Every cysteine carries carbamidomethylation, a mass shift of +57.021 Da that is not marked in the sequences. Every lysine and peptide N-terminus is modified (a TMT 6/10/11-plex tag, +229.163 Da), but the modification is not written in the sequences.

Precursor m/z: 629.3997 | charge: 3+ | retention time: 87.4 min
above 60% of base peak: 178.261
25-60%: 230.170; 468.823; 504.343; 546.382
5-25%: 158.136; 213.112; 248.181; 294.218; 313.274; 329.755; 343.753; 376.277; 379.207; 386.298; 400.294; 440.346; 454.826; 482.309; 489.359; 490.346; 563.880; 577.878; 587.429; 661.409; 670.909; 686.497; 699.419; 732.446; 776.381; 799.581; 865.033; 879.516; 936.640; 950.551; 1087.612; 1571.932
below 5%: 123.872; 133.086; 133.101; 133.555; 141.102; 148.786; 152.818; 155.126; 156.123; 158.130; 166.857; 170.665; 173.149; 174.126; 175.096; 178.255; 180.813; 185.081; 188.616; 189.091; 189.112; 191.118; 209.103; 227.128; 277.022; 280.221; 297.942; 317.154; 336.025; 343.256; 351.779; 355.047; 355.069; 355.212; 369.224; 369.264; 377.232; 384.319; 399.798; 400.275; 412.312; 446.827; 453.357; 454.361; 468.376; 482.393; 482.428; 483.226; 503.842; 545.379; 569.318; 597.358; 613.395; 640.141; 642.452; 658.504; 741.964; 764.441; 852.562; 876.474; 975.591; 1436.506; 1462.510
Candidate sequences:
* KVIHAFADGLK [99%]
Elemental formula: C80[13C]12H151N18[15N]3O20 | Precursor mass error: +0.8 ppm | Share of listed intensity explained: 47% | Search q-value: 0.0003 | Precursor neutral mass: 1885.177 Da | Residues the ladder does not order: none
Matched peaks: int(HA) = 209.103; intact tag = 230.170; b1^2 = 294.218; b2^2 = 343.753; y1 = 376.277; b3^2 = 400.294; b4^2 = 468.823; y2 = 489.359; b5^2 = 504.343; y3 = 546.382; b6^2 = 577.878; b1 = 587.429; b7^2 = 613.395; a2 = 658.504; y4 = 661.409; b8^2 = 670.909; b2 = 686.497; b9^2 = 699.419; y5 = 732.446; b3 = 799.581; y6 = 879.516; b4 = 936.640; y7 = 950.551; y8 = 1087.612

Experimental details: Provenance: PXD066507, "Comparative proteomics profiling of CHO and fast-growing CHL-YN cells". Species of origin: Cricetulus griseus. Recorded for this sample: tmt channels: CHO-K1-IgG cells, CHL-YN-IgG cells, lung tissue (triplicates); fraction: 23. Proteins were cut into peptides with trypsin. Peptides were fragmented with HCD and the spectra were recorded on Orbitrap Fusion Lumos.